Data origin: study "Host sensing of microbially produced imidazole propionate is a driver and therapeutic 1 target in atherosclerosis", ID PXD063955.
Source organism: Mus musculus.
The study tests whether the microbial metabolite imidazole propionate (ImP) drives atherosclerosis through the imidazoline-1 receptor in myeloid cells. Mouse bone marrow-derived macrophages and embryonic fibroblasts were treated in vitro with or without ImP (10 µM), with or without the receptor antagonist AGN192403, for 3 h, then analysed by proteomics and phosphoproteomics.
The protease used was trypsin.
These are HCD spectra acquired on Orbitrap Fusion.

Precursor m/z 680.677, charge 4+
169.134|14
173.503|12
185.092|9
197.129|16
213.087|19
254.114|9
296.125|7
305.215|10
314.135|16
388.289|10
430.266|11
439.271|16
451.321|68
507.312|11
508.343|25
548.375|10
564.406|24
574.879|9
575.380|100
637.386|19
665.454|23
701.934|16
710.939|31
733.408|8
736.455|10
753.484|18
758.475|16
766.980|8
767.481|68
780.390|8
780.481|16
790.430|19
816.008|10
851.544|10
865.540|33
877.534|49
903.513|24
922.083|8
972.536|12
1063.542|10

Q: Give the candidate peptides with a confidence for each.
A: (+304.21)-TTPLK(+304.21)PSSLPVIPDTIK(+304.21)
Certainty: 0.99

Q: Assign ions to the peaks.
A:
  169.134 internal-PV-CO
  185.092 internal-PS
  197.129 internal-PV
  213.087 internal-PD
  296.125 internal-PDT-H2O
  305.215 tag ion
  314.135 internal-PDT
  430.266 y5-H2O^2
  439.271 y5^2
  451.321 y1
  507.312 b2
  564.406 y2
  575.380 b5^2
  665.454 y3
  701.934 b8-H2O^2
  710.939 b8^2
  758.475 b9-H2O^2
  767.481 b9^2
  780.481 y4
  816.008 b10^2
  865.540 b11^2
  877.534 y5
  922.083 b12^2
Looks chimeric with: (+304.21)-EIADGLC(+57.02)LEVEGK(+304.21), 3+, precursor 681.04. Ions: y2 508.343, y3 637.386, b4 733.408, y4 736.455, b5 790.430, b6 903.513, b7 1063.542